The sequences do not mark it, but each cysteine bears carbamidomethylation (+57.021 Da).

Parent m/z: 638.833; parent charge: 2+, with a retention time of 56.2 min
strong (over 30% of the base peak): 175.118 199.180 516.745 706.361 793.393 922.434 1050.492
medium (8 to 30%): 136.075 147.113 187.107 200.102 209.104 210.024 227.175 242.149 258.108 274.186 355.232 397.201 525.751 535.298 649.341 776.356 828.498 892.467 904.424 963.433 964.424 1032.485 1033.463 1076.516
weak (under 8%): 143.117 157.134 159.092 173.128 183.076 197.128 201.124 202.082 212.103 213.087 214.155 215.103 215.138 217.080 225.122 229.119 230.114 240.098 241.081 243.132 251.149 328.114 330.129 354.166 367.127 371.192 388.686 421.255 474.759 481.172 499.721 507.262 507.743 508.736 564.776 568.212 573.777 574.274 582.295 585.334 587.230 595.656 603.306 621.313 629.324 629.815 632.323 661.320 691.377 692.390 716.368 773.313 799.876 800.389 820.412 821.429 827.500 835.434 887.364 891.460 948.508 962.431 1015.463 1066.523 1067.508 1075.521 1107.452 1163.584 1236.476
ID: LLQESGNNFVR [0.99]
Chemical formula: C55H89N17O18 | Monoisotopic mass: 1275.6571 Da | Explained intensity: 65% | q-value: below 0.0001
Peak annotations:
175.118	y1+
274.186	y2+
421.255	y3+
535.298	y4+
649.341	y5+
706.361	y6+
793.393	y7+
397.201	y7++
922.434	y8+
1050.492	y9+
525.751	y9++
1163.584	y10+
582.295	y10++
227.175	b2+
355.232	b3+
388.686	y7-NH3++
904.424	y8-H2O+
1032.485	y9-H2O+
1033.463	y9-NH3+
516.745	y9-H2O++
573.777	y10-NH3++
199.180	a2+
214.155	internal LQ-CO
217.080	internal ES
230.114	internal QE-CO
240.098	internal QE-H2O
242.149	internal LQ
258.108	internal QE
371.192	internal LQE
574.274	y10-NH3++ M+1

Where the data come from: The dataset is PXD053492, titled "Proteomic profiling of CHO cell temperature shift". Species: Cricetulus griseus. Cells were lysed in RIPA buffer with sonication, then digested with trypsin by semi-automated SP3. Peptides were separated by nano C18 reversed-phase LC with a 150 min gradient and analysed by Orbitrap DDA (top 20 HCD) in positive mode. The sample was digested using trypsin. How were the spectra acquired? On Orbitrap Eclipse, using HCD.